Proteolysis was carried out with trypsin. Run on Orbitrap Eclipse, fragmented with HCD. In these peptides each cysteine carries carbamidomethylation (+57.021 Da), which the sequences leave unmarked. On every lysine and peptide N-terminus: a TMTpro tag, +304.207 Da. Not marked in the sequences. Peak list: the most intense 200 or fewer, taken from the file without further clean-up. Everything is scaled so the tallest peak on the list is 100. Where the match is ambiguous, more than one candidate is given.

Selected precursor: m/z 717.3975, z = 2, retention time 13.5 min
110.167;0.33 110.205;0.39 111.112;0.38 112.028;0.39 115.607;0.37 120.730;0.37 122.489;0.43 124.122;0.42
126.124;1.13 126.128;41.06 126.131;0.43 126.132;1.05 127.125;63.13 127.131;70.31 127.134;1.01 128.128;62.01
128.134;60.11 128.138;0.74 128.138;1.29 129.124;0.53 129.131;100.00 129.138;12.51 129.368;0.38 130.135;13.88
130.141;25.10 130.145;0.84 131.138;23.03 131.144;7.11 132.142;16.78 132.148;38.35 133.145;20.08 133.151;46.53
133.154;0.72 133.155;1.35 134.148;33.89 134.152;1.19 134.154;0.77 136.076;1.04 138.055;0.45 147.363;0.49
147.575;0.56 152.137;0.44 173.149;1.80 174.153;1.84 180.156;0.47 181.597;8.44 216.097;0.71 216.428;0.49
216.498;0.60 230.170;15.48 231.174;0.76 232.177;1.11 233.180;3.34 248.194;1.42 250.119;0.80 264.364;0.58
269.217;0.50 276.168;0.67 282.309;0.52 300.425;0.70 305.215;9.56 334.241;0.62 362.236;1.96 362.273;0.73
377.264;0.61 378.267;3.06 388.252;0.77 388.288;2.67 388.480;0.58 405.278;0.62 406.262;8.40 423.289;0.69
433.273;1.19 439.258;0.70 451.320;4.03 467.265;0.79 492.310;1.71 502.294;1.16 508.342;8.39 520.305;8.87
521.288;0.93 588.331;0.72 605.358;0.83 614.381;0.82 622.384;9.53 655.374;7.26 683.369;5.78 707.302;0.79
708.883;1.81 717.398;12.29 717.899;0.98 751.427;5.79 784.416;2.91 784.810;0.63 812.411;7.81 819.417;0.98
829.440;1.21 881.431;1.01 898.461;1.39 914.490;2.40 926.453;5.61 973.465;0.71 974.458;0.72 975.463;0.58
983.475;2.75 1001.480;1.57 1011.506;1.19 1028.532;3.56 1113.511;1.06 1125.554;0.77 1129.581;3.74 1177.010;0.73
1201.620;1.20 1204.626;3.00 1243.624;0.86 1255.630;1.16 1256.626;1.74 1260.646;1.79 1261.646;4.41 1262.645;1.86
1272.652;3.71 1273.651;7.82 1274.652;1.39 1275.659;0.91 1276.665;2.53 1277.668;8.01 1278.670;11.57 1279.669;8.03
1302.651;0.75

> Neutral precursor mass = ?
That works out to 1432.780 Da: (m/z − 1.00728) × 2.

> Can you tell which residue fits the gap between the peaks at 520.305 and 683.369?
A residue mass of 163.063, that of tyrosine (Y), matches the observed gap of 163.064.

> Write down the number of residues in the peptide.
Peptide length = 7 residues.

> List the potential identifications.
- TNYENGK, confident, 99%

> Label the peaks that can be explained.
129.13  tag reporter
127.13  tag reporter
127.13  tag reporter
128.13  tag reporter
128.13  tag reporter
133.15  tag reporter
126.13  tag reporter
132.15  tag reporter
134.15  tag reporter
130.14  tag reporter
131.14  tag reporter
133.15  tag reporter
132.14  tag reporter
130.14  tag reporter
129.14  tag reporter
717.40  prec(2+)
305.22  whole tag
622.38  y3
520.31  b2
406.26  b1
508.34  y2
812.41  b4
655.37  a3
131.14  tag reporter
751.43  y4
683.37  b3
926.45  b5
451.32  y1
1028.53  y6
378.27  a1
784.42  a4
983.48  b6
914.49  y5
708.88  prec-17(2+)
492.31  a2
898.46  a5
133.16  tag reporter
128.14  tag reporter
1011.51  y6-17
134.15  tag reporter
502.29  b2-18
126.12  tag reporter
126.13  tag reporter
136.08  imm Y
127.13  tag reporter
717.90  prec(2+) 13C
130.15  tag reporter
605.36  y3-17
134.15  tag reporter
128.14  tag reporter
133.15  tag reporter
129.12  tag reporter
126.13  tag reporter

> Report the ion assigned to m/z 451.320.
The m/z 451.320 peak is y1, meaning the last residue (K), charge 1+.

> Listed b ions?
b1, b2, b3, b4, b5 and b6.